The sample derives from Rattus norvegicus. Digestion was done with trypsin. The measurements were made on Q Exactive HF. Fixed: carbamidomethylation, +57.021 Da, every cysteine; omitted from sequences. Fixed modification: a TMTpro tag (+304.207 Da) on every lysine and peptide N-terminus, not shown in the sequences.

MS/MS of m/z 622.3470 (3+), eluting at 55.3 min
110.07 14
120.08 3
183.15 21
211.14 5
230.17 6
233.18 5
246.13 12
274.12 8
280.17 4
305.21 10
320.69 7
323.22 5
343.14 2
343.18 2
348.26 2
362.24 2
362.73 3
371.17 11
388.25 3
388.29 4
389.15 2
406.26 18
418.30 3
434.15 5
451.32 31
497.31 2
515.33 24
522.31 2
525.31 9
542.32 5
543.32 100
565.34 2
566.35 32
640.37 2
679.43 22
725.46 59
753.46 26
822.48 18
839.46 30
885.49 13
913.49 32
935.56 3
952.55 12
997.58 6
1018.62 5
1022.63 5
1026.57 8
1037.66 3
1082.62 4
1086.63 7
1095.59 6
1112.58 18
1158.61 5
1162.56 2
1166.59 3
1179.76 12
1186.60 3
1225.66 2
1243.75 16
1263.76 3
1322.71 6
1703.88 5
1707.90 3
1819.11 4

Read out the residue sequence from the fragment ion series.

Precursor m/z 622.3470, charge 3+, neutral mass 1864.019 Da.

y-ion ladder, read starting at the C-terminus, from H2O plus a proton (19.018):
y1 451.32: +432.30 = K(+304.21)
y2 566.35: +115.03 = D
y3 679.43: +113.08 = L/I
y4 839.46: +160.03 = C(+57.02)
y5 952.55: +113.09 = L/I
y6 1112.58: +160.03 = C(+57.02)
y7 1225.66: +113.08 = L/I
y8 1322.71: +97.05 = P
How far from the last y ion to MH+? 542.32 = a gap consistent with H + T, after taking off the terminal +304.21

Series: b; read from: N-terminus; start: a proton (1.007):
b1 406.26: +405.25 = T with the terminal +304.21
b2 543.32: +137.06 = H
b3 640.37: +97.05 = P
b4 753.46: +113.09 = L/I
b5 913.49: +160.03 = C(+57.02)
b6 1026.57: +113.08 = L/I
b7 1186.60: +160.03 = C(+57.02)
Remainder from the last b ion to MH+ minus water: 660.42 = a gap, not read here

So the match is THPICLCLDK, and its mass works out to 1864.020 Da. The steps do not tell L from I, so the letters chosen there are not shown by the ladders.

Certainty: 0.99
Explained peaks: 451.32 (y(1)), 566.35 (y(2)), 679.43 (y(3)), 839.46 (y(4)), 952.55 (y(5)), 1112.58 (y(6)), 1225.66 (y(7)), 1322.71 (y(8)), 406.26 (b(1)), 543.32 (b(2)), 640.37 (b(3)), 320.69 (b(3)^2), 753.46 (b(4)), 913.49 (b(5)), 1026.57 (b(6)), 1186.60 (b(7)), 525.31 (b(2)-18), 515.33 (a(2)), 725.46 (a(4)), 885.49 (a(5)), 1158.61 (a(7)), 183.15 (int PI-28), 211.14 (int PI), 246.13 (int IC-28), 274.12 (int IC), 371.17 (int PIC), 389.15 (int CLD), 434.15 (int CLC), 110.07 (Imm-H), 305.21 (cleaved tag)